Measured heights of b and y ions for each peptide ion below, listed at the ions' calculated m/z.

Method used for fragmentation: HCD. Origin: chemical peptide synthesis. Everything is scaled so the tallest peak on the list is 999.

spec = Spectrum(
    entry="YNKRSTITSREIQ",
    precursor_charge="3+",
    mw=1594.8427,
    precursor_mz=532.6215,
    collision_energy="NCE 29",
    ms2=[
    (136.074,999,"immonium Y"),
    (147.076,460,"y1"),
    (260.160,40,"y2"),
    (278.114,140,"b2"),
    (281.658,20,"b4^2"),
    (325.174,20,"b5^2"),
    (367.196,110,"y6^2"),
    (375.698,90,"b6^2"),
    (423.738,100,"y7^2"),
    (432.240,260,"b7^2"),
    (474.261,30,"y8^2"),
    (482.764,80,"b8^2"),
    (526.280,20,"b9^2"),
    (545.304,50,"y4"),
    (562.310,10,"b4"),
    (595.828,140,"y10^2"),
    (604.331,30,"b10^2"),
    (632.336,320,"y5"),
    (649.342,30,"b5"),
    (659.875,529,"y11^2"),
    (668.852,270,"b11^2"),
    (716.897,629,"y12^2"),
    (725.394,470,"b12^2"),
    (733.384,869,"y6"),
    (750.389,70,"b6"),
    (846.468,90,"y7"),
    (863.473,50,"b7"),
    (1034.548,10,"y9")
]
)

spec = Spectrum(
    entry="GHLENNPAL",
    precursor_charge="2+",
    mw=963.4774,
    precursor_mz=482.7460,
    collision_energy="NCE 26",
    ms2=[
    (132.102,50,"y1"),
    (195.088,20,"b2"),
    (300.192,110,"y3"),
    (308.172,20,"b3"),
    (333.154,220,"b6^2"),
    (381.680,200,"b7^2"),
    (417.199,40,"b8^2"),
    (437.214,20,"b4"),
    (551.257,30,"b5"),
    (665.300,999,"b6"),
    (833.390,70,"b8")
]
)

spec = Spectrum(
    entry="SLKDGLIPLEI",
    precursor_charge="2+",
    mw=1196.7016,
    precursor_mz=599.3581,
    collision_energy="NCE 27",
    ms2=[
    (132.102,80,"y1"),
    (201.123,30,"b2"),
    (261.145,120,"y2"),
    (329.218,10,"b3"),
    (374.229,30,"y3"),
    (412.747,160,"b8^2"),
    (444.245,30,"b4"),
    (469.289,40,"b9^2"),
    (471.281,889,"y4"),
    (533.811,70,"b10^2"),
    (584.365,60,"y5"),
    (614.351,110,"b6"),
    (727.435,999,"b7"),
    (824.488,40,"b8"),
    (937.572,240,"b9"),
    (997.593,80,"y9"),
    (1066.614,130,"b10")
]
)

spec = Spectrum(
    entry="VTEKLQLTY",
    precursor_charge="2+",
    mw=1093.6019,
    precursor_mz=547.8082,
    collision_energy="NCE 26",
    ms2=[
    (182.081,969,"y1"),
    (201.123,450,"b2"),
    (283.129,929,"y2"),
    (330.166,10,"b3"),
    (350.205,50,"b6^2"),
    (396.213,110,"y3"),
    (406.747,160,"b7^2"),
    (457.271,450,"b8^2"),
    (458.261,60,"b4"),
    (498.274,50,"y8^2"),
    (524.271,50,"y4"),
    (571.345,110,"b5"),
    (637.356,30,"y5"),
    (699.404,430,"b6"),
    (765.451,140,"y6"),
    (812.488,999,"b7"),
    (894.493,669,"y7"),
    (913.535,589,"b8"),
    (995.541,440,"y8")
]
)

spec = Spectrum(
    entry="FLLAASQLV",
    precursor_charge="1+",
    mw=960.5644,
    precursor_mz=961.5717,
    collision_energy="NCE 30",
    ms2=[
    (118.086,80,"y1"),
    (231.170,120,"y2"),
    (261.160,979,"b2"),
    (359.229,70,"y3"),
    (374.244,999,"b3"),
    (445.281,679,"b4"),
    (446.261,70,"y4"),
    (516.318,490,"b5"),
    (517.298,30,"y5"),
    (588.335,30,"y6"),
    (603.350,200,"b6"),
    (701.419,30,"y7"),
    (731.409,340,"b7"),
    (844.493,190,"b8")
]
)

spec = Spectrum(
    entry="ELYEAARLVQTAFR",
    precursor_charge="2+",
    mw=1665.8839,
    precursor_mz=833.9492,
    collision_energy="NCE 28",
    ms2=[
    (175.119,639,"y1"),
    (243.134,190,"b2"),
    (322.187,90,"y2"),
    (393.224,80,"y3"),
    (406.197,90,"b3"),
    (494.272,160,"y4"),
    (495.796,50,"y8^2"),
    (531.314,50,"y9^2"),
    (535.240,60,"b4"),
    (566.833,879,"y10^2"),
    (587.317,50,"b10^2"),
    (606.277,80,"b5"),
    (622.331,180,"y5"),
    (631.354,60,"y11^2"),
    (637.841,50,"b11^2"),
    (677.314,40,"b6"),
    (712.886,90,"y12^2"),
    (721.399,210,"y6"),
    (769.428,999,"y13^2"),
    (946.499,80,"b8"),
    (1173.626,130,"b10"),
    (1274.674,70,"b11"),
    (1492.779,320,"b13")
]
)

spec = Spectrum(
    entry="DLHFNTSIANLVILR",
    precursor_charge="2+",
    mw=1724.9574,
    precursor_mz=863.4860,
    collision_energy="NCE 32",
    ms2=[
    (175.119,190,"y1"),
    (288.203,80,"y2"),
    (366.177,999,"b3"),
    (401.287,60,"y3"),
    (500.355,50,"y4"),
    (513.246,150,"b4"),
    (627.289,110,"b5"),
    (727.482,60,"y6"),
    (728.336,70,"b6"),
    (749.430,579,"y13^2"),
    (798.520,260,"y7"),
    (911.604,130,"y8"),
    (998.636,350,"y9"),
    (1099.683,310,"y10"),
    (1213.726,919,"y11"),
    (1360.795,869,"y12")
]
)

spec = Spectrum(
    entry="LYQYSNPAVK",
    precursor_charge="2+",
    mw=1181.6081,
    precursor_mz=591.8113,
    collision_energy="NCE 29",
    ms2=[
    (147.113,310,"y1"),
    (246.181,170,"y2"),
    (277.155,420,"b2"),
    (405.213,230,"b3"),
    (414.271,529,"y4"),
    (528.314,140,"y5"),
    (535.269,50,"y9^2"),
    (615.346,430,"y6"),
    (778.409,999,"y7"),
    (906.468,819,"y8"),
    (1069.531,150,"y9")
]
)

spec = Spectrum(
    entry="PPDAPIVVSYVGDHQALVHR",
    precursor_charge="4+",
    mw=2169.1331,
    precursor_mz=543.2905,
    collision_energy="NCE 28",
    ms2=[
    (175.119,60,"y1"),
    (312.178,50,"y2"),
    (381.177,150,"b4"),
    (411.246,60,"y3"),
    (430.746,90,"y7^2"),
    (432.227,20,"y11^3"),
    (461.237,20,"y12^3"),
    (478.230,60,"b5"),
    (488.260,40,"y8^2"),
    (494.260,30,"y13^3"),
    (516.770,320,"y9^2"),
    (524.330,40,"y4"),
    (566.305,410,"y10^2"),
    (591.314,549,"b6"),
    (595.367,70,"y5"),
    (647.836,340,"y11^2"),
    (690.382,619,"b7"),
    (691.352,999,"y12^2"),
    (723.426,60,"y6"),
    (740.886,410,"y13^2"),
    (789.451,80,"b8"),
    (790.421,90,"y14^2"),
    (860.485,50,"y7"),
    (876.483,30,"b9"),
    (1032.533,60,"y9"),
    (1039.546,10,"b10"),
    (1131.602,20,"y10")
]
)

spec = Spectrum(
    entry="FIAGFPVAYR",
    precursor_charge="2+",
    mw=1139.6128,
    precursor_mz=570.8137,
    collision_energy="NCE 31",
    ms2=[
    (175.119,50,"y1"),
    (261.160,270,"b2"),
    (303.174,60,"y5^2"),
    (332.197,50,"b3"),
    (338.182,10,"y2"),
    (376.708,10,"y6^2"),
    (389.218,60,"b4"),
    (409.219,20,"y3"),
    (508.288,70,"y4"),
    (536.287,20,"b5"),
    (605.341,500,"y5"),
    (752.409,60,"y6"),
    (809.430,280,"y7"),
    (880.468,999,"y8"),
    (993.552,30,"y9")
]
)

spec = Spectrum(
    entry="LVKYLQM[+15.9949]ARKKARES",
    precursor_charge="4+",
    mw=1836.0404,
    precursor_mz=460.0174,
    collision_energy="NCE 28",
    ms2=[
    (213.160,80,"b2"),
    (295.666,10,"y5^2"),
    (445.250,30,"y11^3"),
    (459.280,10,"b11^3"),
    (462.231,20,"y4"),
    (473.283,50,"y8^2"),
    (499.605,110,"y12^3"),
    (504.318,10,"b4"),
    (542.303,999,"y13^3"),
    (546.801,120,"y9^2"),
    (575.326,500,"y14^3"),
    (610.830,70,"y10^2"),
    (667.372,80,"y11^2"),
    (748.904,180,"y12^2")
]
)

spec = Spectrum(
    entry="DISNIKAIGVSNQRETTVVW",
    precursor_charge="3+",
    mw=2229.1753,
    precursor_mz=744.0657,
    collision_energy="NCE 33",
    ms2=[
    (205.097,999,"y1"),
    (229.118,160,"b2"),
    (304.166,410,"y2"),
    (316.150,50,"b3"),
    (430.193,210,"b4"),
    (543.277,200,"b5"),
    (671.372,30,"b6"),
    (742.409,160,"b7"),
    (744.894,70,"y13^2"),
    (748.913,20,"b14^2"),
    (813.434,30,"b15^2"),
    (855.493,100,"b8"),
    (863.958,50,"b16^2"),
    (890.473,20,"y7"),
    (912.515,20,"b9"),
    (914.482,220,"b17^2"),
    (964.016,180,"b18^2"),
    (1011.583,20,"b10"),
    (1013.550,70,"b19^2"),
    (1212.658,10,"b12")
]
)